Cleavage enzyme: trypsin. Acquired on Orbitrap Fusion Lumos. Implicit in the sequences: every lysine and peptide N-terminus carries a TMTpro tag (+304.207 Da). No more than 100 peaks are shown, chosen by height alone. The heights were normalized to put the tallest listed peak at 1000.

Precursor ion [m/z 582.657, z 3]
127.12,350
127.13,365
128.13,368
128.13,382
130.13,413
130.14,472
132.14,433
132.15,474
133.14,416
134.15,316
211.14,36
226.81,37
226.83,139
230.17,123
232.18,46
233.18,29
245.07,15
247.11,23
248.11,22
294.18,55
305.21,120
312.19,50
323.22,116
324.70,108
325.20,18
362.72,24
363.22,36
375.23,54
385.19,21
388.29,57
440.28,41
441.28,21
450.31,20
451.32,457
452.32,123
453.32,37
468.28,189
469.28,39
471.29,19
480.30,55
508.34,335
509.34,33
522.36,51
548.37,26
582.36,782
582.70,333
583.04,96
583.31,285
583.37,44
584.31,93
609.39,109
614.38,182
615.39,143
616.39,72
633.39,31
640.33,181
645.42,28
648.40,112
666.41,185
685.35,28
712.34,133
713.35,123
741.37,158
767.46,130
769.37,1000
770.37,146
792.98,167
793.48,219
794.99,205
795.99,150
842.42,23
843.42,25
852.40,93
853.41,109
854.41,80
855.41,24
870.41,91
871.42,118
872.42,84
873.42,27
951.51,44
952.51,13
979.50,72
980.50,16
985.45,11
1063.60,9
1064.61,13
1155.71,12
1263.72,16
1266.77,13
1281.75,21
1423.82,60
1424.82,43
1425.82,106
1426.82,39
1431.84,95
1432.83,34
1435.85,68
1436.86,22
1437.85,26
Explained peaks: 451.32 = y1+ +K | 508.34 = y2+ +G | 609.39 = y3+ +T | 666.41 = y4+ +G | 767.46 = y5+ +T | 468.28 = b1+ +Y | 640.33 = b3+ +N(deam)G | 769.37 = b4+ +E | 979.50 = b6+ +PL | 648.40 = y4-H2O+ | 324.70 = y4-H2O++ | 375.23 = y5-H2O++ | 480.30 = y7-H2O++ | 440.28 = a1+ | 741.37 = a4+ | 951.51 = a6+ | 211.14 = PL internal | 294.18 = PLT-H2O internal | 312.19 = PLT internal | 305.21 = cleaved tag | 127.12 = reporter ion | 127.13 = reporter ion | 128.13 = reporter ion | 128.13 = reporter ion | 130.13 = reporter ion | 130.14 = reporter ion | 132.14 = reporter ion | 132.15 = reporter ion | 133.14 = reporter ion | 134.15 = reporter ion | 325.20 = y4-H2O++ M+1 | 441.28 = a1+ M+1 | 452.32 = y1+ M+1 | 453.32 = y1+ M+2 | 469.28 = b1+ M+1 | 509.34 = y2+ M+1 | 770.37 = b4+ M+1 | 952.51 = a6+ M+1 | 980.50 = b6+ M+1
Best hit: YN(deam)GEPLTGTGK
Estimated confidence: 95%
Mods: deamidation on N2
Calculated mass: 1744.9493 Da
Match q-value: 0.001
Residues the ladder does not order: N2-G3, P5-L6